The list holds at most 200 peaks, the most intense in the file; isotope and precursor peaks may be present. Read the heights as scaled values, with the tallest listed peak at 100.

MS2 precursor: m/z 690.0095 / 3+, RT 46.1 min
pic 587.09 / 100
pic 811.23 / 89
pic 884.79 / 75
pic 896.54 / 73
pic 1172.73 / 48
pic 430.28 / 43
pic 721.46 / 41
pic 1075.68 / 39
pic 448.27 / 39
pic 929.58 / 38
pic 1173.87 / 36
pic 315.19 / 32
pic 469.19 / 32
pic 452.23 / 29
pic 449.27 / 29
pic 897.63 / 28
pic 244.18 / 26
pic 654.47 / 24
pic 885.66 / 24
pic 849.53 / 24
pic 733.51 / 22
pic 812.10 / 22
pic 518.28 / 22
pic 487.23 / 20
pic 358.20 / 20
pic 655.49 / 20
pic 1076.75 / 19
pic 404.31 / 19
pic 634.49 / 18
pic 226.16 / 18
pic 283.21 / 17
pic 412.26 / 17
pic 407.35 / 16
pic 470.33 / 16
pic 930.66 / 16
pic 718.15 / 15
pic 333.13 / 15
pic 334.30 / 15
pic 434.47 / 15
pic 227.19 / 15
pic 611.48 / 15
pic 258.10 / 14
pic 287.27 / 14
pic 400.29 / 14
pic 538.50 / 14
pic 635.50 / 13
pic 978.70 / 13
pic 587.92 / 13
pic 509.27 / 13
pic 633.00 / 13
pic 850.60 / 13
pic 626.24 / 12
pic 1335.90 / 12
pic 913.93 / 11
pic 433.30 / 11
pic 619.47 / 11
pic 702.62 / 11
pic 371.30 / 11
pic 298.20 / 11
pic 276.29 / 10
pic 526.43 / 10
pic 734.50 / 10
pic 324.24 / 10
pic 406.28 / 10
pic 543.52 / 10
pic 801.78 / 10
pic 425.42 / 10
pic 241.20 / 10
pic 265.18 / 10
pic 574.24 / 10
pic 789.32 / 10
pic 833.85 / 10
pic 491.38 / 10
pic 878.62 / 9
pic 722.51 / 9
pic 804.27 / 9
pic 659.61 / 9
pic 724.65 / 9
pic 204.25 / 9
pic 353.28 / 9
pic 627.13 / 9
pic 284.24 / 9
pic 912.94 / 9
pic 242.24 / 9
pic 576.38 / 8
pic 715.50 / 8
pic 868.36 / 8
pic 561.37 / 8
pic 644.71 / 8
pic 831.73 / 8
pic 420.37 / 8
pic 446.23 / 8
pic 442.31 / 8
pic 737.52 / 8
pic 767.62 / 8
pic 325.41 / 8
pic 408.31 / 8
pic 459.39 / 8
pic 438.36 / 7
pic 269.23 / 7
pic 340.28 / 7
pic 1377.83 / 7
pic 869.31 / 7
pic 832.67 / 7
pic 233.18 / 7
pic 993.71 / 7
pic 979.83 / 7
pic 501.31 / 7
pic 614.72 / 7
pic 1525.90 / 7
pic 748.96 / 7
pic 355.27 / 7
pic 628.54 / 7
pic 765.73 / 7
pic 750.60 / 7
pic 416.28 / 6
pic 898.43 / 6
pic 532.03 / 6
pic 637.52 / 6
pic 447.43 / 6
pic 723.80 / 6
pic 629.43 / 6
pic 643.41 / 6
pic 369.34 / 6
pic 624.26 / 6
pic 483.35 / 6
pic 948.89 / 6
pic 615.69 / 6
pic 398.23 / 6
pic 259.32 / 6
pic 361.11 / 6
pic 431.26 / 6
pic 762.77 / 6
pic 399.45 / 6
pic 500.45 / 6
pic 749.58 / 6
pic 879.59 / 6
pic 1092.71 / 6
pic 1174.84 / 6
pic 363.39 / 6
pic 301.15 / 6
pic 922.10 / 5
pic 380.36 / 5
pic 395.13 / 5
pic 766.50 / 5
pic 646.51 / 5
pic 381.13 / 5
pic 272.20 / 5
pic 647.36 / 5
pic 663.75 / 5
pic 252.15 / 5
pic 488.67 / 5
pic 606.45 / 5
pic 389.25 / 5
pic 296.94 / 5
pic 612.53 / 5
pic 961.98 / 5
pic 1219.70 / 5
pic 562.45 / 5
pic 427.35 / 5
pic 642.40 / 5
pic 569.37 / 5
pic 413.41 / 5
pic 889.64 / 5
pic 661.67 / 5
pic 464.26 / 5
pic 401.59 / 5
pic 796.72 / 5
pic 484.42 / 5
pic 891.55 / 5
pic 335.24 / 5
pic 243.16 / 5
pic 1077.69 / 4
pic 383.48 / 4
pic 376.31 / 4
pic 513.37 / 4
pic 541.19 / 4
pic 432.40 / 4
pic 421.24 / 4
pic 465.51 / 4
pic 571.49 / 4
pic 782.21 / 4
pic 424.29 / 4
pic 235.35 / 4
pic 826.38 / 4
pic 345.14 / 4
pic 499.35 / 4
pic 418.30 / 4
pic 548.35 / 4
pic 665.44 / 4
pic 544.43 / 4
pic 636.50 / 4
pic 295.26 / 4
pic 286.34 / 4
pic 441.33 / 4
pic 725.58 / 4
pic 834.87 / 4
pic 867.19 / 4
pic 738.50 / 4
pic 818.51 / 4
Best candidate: GDKFWVYPPEKGQEYPK
Estimated probability: 99%
Molecular formula: C99H138N22O27 | Monoisotopic mass: 2067.0102 Da | Precursor error: -1.7 ppm | Explained intensity: 40%
Fragment ions:
y3^2: 204.25
y2: 244.18
b3-18: 283.21
b3: 301.15
y3: 407.35
a4: 420.37
y7^2: 425.42
b4-18: 430.28
b4: 448.27
b12^3: 469.19
y9^2: 538.50
y10^2: 587.09
b5: 634.49
b6-18: 715.50
y12^2: 718.15
y6: 721.46
y6 iso1: 722.51
b6: 733.51
b6 iso1: 734.50
y13^2: 811.23
b14^2: 831.73
y7: 849.53
y7 iso1: 850.60
y14^2: 884.79
b7: 896.54
b7 iso1: 897.63
b15^2: 912.94
y8: 978.70
y8 iso1: 979.83
y9: 1075.68
y9 iso1: 1076.75
y10: 1172.73
y10 iso1: 1173.87
b10: 1219.70
y11: 1335.90

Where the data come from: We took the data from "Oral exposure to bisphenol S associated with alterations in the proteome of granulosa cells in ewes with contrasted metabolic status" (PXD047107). The sample is from Ovis aries. The study examines how chronic oral bisphenol S exposure (0 or 50 µg/kg/day) affects the granulosa cell proteome of ewes on restricted or well-fed diets, in a 2x2 design with 4 pooled biological replicates per group. Experimental condition: strain: Ile-de-France; material: granulosa cells from preovulatory follicles; fraction: gel band 2. The sample was digested using trypsin. MS/MS acquired on LTQ Orbitrap Velos. Low-resolution MS/MS; allow 0.5 m/z on fragment masses.